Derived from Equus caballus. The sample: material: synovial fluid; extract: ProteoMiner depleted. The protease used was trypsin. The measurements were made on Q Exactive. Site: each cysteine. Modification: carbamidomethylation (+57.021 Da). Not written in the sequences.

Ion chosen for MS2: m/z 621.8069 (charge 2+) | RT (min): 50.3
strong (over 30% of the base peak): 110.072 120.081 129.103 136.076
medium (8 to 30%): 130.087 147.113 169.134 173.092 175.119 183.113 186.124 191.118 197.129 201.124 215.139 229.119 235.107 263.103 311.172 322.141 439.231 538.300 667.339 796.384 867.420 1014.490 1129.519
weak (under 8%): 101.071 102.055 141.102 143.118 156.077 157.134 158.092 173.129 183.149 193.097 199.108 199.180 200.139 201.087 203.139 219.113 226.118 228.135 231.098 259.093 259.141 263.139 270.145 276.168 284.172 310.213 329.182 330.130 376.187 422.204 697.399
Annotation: y1 +R at 175.119, y2 +T at 276.168, y3 +Y at 439.231, y4 +V at 538.300, y5 +E at 667.339, y6 +E at 796.384, y7 +A at 867.420, y8 +F at 1014.490, y9 +D at 1129.519, b2 +ID at 229.119, b3 +F at 376.187, y1-NH3 at 158.092, y2-NH3 at 259.141, y3-NH3 at 422.204, a2 at 201.124, AE-CO internal at 173.092, FA-CO internal at 191.118, AE internal at 201.087, FA internal at 219.113, EE-CO internal at 231.098, DF-CO internal at 235.107, EE internal at 259.093, DF internal at 263.103, VY internal at 263.139, AEE internal at 330.130, Imm-E at 102.055, Imm-F at 120.081, Imm-Y at 136.076
Interpretation: IDFAEEVYTR - 0.99
Monoisotopic mass: 1241.5928 Da | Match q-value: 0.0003 | Species: Equus caballus | Observed mass: 1241.599 Da | Termini: one end was not made by the enzyme | Order taken from the database: none